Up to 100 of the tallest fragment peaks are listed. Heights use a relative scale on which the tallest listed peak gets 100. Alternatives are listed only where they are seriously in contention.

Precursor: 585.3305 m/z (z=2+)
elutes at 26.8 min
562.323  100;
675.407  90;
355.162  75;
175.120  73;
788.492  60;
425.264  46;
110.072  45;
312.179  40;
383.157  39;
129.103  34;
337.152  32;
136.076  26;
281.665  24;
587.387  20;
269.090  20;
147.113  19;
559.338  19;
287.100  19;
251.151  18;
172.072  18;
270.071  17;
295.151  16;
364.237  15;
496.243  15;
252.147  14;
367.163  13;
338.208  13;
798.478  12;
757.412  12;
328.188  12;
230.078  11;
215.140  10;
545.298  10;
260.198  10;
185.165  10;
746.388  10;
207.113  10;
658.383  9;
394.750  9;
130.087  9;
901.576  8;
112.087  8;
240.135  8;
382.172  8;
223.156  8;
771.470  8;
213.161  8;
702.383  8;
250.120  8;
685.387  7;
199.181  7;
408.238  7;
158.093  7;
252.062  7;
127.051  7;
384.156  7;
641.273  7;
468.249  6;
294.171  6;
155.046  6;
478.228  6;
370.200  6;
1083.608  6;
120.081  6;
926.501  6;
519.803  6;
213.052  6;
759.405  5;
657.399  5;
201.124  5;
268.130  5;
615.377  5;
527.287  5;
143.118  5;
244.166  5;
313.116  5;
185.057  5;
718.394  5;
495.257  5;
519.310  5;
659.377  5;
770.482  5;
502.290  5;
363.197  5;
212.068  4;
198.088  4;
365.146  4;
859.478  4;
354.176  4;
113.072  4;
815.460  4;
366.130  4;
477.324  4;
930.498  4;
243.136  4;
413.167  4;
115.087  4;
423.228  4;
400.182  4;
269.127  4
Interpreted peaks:
y1: 175.12
y2: 312.18
y3: 425.26
y4: 562.32
y5: 675.41
y5++: 338.21
y6: 788.49
y6++: 394.75
y7: 901.58
b2: 212.07
b3: 269.09
b4: 382.17
b5: 495.26
y1-NH3: 158.09
y2-H2O: 294.17
y2-NH3: 295.15
y3-NH3: 408.24
y4-NH3: 545.30
y5-NH3: 658.38
y6-NH3: 771.47
b3-NH3: 252.06
b4-NH3: 365.15
b5-NH3: 478.23
a4: 354.18
int. NG: 172.07
int. LH-CO: 223.16
int. LH: 251.15
int. LLH: 364.24
int. LLLH: 477.32
immonium H: 110.07
immonium R-NH3: 112.09
Likeliest peptide: D[-18.0106]NGLLLHIHR
How sure: tentative, 55%
Next best: -
Observed mass: 1168.646 Da

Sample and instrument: The digestion used trypsin. Fragmentation type: HCD.